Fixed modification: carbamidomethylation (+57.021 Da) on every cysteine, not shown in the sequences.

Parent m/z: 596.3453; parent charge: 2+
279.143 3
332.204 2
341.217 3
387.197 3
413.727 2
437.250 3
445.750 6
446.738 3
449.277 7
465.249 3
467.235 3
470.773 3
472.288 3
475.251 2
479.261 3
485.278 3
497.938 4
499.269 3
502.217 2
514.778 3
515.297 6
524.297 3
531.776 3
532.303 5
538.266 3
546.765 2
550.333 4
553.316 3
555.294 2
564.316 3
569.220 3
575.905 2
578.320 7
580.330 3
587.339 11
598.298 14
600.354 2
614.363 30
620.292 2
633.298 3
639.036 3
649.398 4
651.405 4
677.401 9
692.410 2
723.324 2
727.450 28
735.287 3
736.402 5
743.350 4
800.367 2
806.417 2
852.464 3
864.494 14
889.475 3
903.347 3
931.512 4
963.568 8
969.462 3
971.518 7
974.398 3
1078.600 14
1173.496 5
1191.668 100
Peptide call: IDVHLVPDRK
Confidence: 99%
Runners-up: -
Mods: none
Formula: C53H90N16O15
Monoisotopic mass: 1190.6772 Da
Error: -0.9 ppm
Explained intensity: 35%
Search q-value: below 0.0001
Measured neutral mass: 1190.676 Da
Stretches of unproven order: P7-D8, R9-K10
Peak assignments:
- a4, 437.250
- b4, 465.249
- b9-NH3²⁺, 514.778
- y4, 515.297
- a5, 550.333
- b5, 578.320
- prec-H2O²⁺, 587.339
- y5, 614.363
- b6, 677.401
- y6, 727.450
- y7, 864.494
- b8, 889.475
- y8, 963.568
- y9, 1078.600

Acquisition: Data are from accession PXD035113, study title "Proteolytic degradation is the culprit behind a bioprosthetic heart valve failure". The specimen is from Homo sapiens. The proteins were cleaved with trypsin. Instrument for these spectra: maXis.